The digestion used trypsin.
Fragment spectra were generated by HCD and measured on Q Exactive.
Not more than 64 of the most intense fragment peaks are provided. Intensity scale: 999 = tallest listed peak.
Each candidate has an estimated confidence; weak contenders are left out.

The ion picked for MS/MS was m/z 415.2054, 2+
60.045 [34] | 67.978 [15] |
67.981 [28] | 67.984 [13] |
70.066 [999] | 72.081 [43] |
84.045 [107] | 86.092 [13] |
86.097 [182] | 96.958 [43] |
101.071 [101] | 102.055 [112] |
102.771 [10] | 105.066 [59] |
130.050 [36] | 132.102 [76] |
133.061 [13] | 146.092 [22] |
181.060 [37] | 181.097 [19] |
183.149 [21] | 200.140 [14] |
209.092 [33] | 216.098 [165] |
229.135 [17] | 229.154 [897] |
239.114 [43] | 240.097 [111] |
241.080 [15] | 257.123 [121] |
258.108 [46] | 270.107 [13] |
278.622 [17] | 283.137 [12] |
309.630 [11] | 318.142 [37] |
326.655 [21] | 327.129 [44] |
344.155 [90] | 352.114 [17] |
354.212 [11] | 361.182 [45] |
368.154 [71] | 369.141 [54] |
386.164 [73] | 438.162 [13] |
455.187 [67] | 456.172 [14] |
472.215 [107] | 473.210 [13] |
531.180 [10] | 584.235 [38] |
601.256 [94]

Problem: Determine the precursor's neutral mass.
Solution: A neutral mass of 828.396 Da follows from (m/z − 1.00728) × 2.

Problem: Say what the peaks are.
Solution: 132.10 = y1 | 229.15 = y2 | 216.10 = b2 | 344.16 = b3 | 472.22 = b4 | 601.26 = b5 | 327.13 = b3-NH3 | 455.19 = b4-NH3 | 584.24 = b5-NH3 | 60.05 = a1 | 240.10 = int(QE-H2O) | 257.12 = int(QQ) | 258.11 = int(QE) | 368.15 = int(QQE-H2O) | 386.16 = int(QQE) | 70.07 = imm P | 84.05 = imm E-H2O | 86.10 = imm L/I | 101.07 = imm Q | 102.06 = imm E

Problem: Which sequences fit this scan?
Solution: SQQQEPL
Estimated probability: 90%

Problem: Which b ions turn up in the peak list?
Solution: b2, b3, b4 and b5.

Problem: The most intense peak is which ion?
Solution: The ion observed at m/z 70.066 is imm P. It represents the immonium ion of proline.